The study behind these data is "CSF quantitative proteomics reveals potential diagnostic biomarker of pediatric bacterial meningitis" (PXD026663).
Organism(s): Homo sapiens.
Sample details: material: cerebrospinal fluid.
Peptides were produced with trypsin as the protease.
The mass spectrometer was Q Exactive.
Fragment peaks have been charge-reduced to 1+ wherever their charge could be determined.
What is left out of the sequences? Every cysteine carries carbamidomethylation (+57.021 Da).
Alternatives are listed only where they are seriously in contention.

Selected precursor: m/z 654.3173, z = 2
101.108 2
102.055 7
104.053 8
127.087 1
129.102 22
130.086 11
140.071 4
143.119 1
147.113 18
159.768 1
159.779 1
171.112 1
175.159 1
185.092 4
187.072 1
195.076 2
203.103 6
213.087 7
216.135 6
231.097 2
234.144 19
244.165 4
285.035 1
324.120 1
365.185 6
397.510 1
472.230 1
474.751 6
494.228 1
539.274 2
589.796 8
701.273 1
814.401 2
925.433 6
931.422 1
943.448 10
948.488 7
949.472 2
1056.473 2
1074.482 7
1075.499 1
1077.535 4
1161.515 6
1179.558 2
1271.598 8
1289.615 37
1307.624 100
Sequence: ETEGLRQEMSK (confidence 0.99)
Precursor mass error: +1.0 ppm
Bond coverage: 7 of 10
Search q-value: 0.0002
Species: Homo sapiens
Neutral mass: 1306.620 Da
Order taken from the database: G4-Q7
Explained peaks: y1 +K 147.113, y2 +S 234.144, y3 +M 365.185, y4 +E 494.228, y8 948.488, y8²⁺ 474.751, y9 +E 1077.535, y9²⁺ 539.274, y10²⁺ +T 589.796, b2 +ET 231.097, b7 814.401, b8 +E 943.448, b8²⁺ 472.230, b9 +M 1074.482, b10 +S 1161.515, y1-H2O 129.102, y1-NH3 130.086, y2-H2O 216.135, b2-H2O 213.087, b8-H2O 925.433, b9-H2O 1056.473, a1 102.055, a2 203.103, p 1307.624, GL-CO internal 143.119, GL internal 171.112, EG internal 187.072, Imm-K 101.108, Imm-M 104.053